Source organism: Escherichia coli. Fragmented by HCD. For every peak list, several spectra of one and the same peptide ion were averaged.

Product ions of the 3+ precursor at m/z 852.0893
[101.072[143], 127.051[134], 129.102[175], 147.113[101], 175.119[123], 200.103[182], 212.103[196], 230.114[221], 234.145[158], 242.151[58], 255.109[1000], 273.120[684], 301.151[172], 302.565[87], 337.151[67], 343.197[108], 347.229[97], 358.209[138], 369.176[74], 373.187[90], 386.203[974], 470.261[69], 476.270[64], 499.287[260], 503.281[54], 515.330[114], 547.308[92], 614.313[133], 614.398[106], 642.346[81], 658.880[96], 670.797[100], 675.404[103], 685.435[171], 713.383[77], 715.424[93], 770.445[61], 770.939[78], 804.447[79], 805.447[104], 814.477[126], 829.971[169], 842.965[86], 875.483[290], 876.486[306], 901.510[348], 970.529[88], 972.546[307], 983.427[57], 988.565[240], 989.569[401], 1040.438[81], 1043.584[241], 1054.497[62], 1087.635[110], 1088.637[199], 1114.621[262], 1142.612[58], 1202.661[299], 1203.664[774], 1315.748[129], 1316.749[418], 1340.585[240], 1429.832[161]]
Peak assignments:
175.12: y1
515.33: y4
614.40: y5
685.44: y6
814.48: y7
901.51: y8
972.55: y9
1043.58: y10
1114.62: y11
129.10: a2
Sequence: GVTPVHFDSAND[Carboxy]GVAAASEAVNLLR
Estimated confidence: probable
Next best: none close
Theoretical neutral mass: 2553.2459 Da; Intensity explained: 16%; Cleavages seen: 9 of 24; Source protein: Pyruvate kinase II (pykA, P21599); Location: 422-446